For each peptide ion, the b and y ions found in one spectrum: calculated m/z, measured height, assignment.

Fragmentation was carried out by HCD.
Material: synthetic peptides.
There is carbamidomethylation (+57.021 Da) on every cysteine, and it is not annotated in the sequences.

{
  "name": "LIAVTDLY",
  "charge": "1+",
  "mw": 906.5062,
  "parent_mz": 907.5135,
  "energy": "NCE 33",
  "peak_list": [[298.213, 100, "b3"], [227.175, 66, "b2"], [613.356, 19, "b6"], [295.165, 16, "y2"], [397.281, 16, "b4"], [182.081, 4, "y1"], [498.329, 4, "b5"]]
}

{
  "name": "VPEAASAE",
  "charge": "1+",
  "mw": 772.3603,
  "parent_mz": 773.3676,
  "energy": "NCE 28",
  "peak_list": [[468.245, 100, "b5"], [397.208, 52, "b4"], [555.277, 48, "b6"], [626.314, 38, "b7"], [326.171, 31, "b3"], [197.128, 21, "b2"], [448.204, 20, "y5"], [674.299, 16, "y7"], [148.060, 5, "y1"], [306.130, 5, "y3"]]
}

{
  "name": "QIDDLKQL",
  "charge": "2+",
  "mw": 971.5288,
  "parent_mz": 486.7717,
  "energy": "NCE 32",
  "peak_list": [[242.150, 100, "b2"], [731.393, 68, "y6"], [132.102, 47, "y1"], [388.255, 47, "y3"], [421.224, 32, "b7²⁺"], [260.160, 28, "y2"], [472.204, 25, "b4"], [713.383, 25, "b6"], [841.441, 25, "b7"], [501.340, 22, "y4"], [616.366, 18, "y5"], [357.177, 15, "b3"], [585.288, 9, "b5"]]
}

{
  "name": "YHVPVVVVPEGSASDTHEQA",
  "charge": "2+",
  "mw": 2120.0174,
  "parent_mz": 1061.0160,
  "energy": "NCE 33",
  "peak_list": [[301.130, 100, "b2"], [400.198, 79, "b3"], [1228.508, 39, "y12"], [1721.834, 10, "y17"], [585.263, 7, "y5"], [1002.412, 7, "y10"], [1327.576, 7, "y13"], [484.215, 5, "y4"], [695.388, 5, "b6"], [787.322, 5, "y7"], [794.456, 5, "b7"], [893.524, 4, "b8"], [596.319, 2, "b5"], [700.290, 2, "y6"], [1426.645, 2, "y14"]]
}

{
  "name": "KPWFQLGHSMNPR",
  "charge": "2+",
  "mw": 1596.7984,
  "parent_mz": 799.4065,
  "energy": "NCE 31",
  "peak_list": [[735.359, 100, "y12²⁺"], [798.368, 100, "y7"], [1186.579, 97, "y10"], [1039.510, 68, "y9"], [911.452, 62, "y8"], [1372.658, 54, "y11"], [1469.711, 33, "y12"], [686.833, 31, "y11²⁺"], [604.287, 29, "y5"], [741.346, 28, "y6"], [272.172, 23, "y2"], [226.155, 22, "b2"], [412.234, 22, "b3"], [593.793, 19, "y10²⁺"], [687.361, 14, "b5"], [175.119, 9, "y1"], [386.215, 9, "y3"], [517.255, 9, "y4"], [800.445, 9, "b6"], [1326.641, 8, "b11"], [857.467, 6, "b7"], [994.526, 6, "b8"], [541.283, 4, "b9²⁺"], [456.229, 3, "y8²⁺"], [520.259, 3, "y9²⁺"], [712.351, 2, "b12²⁺"], [1212.598, 2, "b10"]]
}

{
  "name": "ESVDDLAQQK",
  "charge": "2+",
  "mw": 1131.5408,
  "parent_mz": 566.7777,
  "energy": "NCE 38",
  "peak_list": [[474.267, 100, "y4"], [817.405, 92, "y7"], [587.351, 57, "y5"], [275.171, 53, "y2"], [702.378, 50, "y6"], [217.082, 31, "b2"], [147.113, 28, "y1"], [403.230, 27, "y3"], [916.473, 17, "y8"], [316.150, 8, "b3"], [1003.505, 6, "y9"], [502.256, 2, "y9²⁺"], [546.204, 1, "b5"]]
}

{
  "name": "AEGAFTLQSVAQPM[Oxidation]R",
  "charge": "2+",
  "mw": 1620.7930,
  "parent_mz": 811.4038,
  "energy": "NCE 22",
  "peak_list": [[419.207, 100, "y3"], [618.303, 47, "y5"], [932.462, 45, "y8"], [804.403, 43, "y7"], [547.266, 39, "y4"], [1203.600, 37, "b12"], [1146.594, 28, "y10"], [1045.546, 23, "y9"], [818.404, 18, "b8"], [1075.542, 18, "b11"], [690.346, 15, "b7"], [717.371, 15, "y6"], [1004.505, 14, "b10"], [476.214, 12, "b5"], [577.262, 11, "b6"], [1293.662, 11, "y11"], [329.146, 10, "b4"], [711.364, 10, "y13²⁺"], [647.335, 8, "y11²⁺"], [905.436, 7, "b9"], [175.119, 5, "y1"], [258.108, 5, "b3"], [1447.689, 3, "b14"], [201.087, 2, "b2"], [775.885, 2, "y14²⁺"], [1421.721, 2, "y13"]]
}

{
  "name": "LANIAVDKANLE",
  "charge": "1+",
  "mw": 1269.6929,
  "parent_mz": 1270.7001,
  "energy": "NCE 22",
  "peak_list": [[1123.647, 100, "b11"], [896.520, 59, "b9"], [1010.563, 36, "b10"], [689.346, 28, "y6"], [574.320, 25, "y5"], [825.483, 18, "b8"], [859.452, 16, "y8"], [582.361, 15, "b6"], [697.388, 10, "b7"], [788.415, 10, "y7"], [483.293, 9, "b5"], [1086.579, 7, "y10"]]
}